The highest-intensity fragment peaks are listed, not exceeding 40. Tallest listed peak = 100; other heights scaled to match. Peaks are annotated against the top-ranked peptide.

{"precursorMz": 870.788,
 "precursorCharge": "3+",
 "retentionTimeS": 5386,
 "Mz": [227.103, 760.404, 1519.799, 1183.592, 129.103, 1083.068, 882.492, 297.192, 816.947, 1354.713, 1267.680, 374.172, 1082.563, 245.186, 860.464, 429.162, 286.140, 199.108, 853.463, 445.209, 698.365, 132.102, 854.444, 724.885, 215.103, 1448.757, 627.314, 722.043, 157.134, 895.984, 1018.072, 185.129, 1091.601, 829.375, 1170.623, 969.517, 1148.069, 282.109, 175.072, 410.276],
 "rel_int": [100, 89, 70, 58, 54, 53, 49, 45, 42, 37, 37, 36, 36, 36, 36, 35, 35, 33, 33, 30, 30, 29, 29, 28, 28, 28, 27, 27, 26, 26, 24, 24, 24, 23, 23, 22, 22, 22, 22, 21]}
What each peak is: 132.102 [y1] | 175.072 [a2] | 245.186 [y2] | 282.109 [b3-H2O] | 297.192 [int PAK] | 374.172 [int PEF] | 410.276 [int IPAK] | 429.162 [b4] | 445.209 [int PEFA] | 829.375 [b8-H2O] | 882.492 [y16²⁺] | 1018.072 [y19²⁺] | 1091.601 [y20²⁺] | 1148.069 [b21²⁺] | 1170.623 [y10] | 1183.592 [b22²⁺] | 1267.680 [y11] | 1354.713 [y12]
Sequence: DSPEFASIPAKISPQARQNQEAIL (confidence 0.90)
Modifications: none
Molecular formula: C114H184N32O38
Monoisotopic mass: 2609.3449 Da
Matched intensity: 40%
Bonds covered: 9 of 23
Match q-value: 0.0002
Protein's organism: Trichoplusia ni
Precursor neutral mass: 2609.342 Da

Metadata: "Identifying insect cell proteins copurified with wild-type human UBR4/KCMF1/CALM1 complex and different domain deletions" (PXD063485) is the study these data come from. The analysed material came from Trichoplusia ni. Sample details: strain: High Five cells; material: purified recombinant human UBR4/KCMF1/CALM1 complex with copurified insect proteins; extract: HisTrap affinity and size-exclusion purification. Peptides were produced with Asp-N as the protease. Spectra were acquired by HCD fragmentation; the instrument was Orbitrap Exploris 480.